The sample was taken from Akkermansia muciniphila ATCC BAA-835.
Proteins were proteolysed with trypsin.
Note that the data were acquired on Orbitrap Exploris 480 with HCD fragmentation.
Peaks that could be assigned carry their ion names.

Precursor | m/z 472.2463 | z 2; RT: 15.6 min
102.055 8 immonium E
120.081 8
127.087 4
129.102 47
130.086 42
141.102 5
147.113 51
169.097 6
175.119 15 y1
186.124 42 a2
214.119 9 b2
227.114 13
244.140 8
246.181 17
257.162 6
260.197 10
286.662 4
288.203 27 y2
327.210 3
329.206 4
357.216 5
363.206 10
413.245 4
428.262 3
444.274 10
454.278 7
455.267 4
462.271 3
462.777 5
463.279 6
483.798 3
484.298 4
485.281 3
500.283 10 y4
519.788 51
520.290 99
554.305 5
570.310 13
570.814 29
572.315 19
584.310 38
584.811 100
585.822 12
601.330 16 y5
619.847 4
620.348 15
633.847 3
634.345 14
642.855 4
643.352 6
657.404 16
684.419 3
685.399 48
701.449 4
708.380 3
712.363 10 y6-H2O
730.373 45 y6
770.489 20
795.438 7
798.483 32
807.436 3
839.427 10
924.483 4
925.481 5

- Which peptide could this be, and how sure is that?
    NVETPDLR - 99%
Likely co-fragmented peptide: SRIQSLIK (2+, m/z 472.80): y1 147.113, b2 244.140, y2 260.197, b4 485.281, b5 572.315, b6 685.399, b7 798.483